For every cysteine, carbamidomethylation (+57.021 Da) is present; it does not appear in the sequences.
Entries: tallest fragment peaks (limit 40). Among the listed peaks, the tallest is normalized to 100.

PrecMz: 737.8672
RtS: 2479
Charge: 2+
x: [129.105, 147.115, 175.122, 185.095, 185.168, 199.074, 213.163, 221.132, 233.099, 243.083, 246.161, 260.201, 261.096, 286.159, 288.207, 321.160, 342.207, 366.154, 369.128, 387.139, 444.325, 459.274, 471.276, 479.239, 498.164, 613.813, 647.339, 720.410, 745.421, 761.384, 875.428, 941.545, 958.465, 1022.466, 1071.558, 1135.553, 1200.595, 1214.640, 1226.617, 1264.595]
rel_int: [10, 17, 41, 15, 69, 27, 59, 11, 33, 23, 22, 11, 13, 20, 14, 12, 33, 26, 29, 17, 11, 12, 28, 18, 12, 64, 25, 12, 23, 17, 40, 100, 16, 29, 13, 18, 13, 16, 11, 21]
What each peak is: 129.105: y1-H2O, 147.115: y1, 233.099: a2, 243.083: b2-H2O, 261.096: b2, 387.139: b4-H2O, 444.325: y4, 471.276: y9(2+), 745.421: y7, 941.545: y9, 1214.640: y12
Candidates:
- EMGSEPVADDVVVK - strong
Precursor mass error: +12.0 ppm
Share of listed intensity explained: 29%
Cleavages seen: 5 of 13
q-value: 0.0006
Order not fixed by the main ion series: E1-M2, G3-E5, P6-V7, A8-D10

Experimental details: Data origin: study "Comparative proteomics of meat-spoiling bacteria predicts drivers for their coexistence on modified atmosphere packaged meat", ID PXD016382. Sample details: material: bacterial cells; medium: meat simulation medium; time: exponential growth phase. Protein cleavage by trypsin. Acquisition details: instrument Q Exactive HF-X, fragmentation HCD.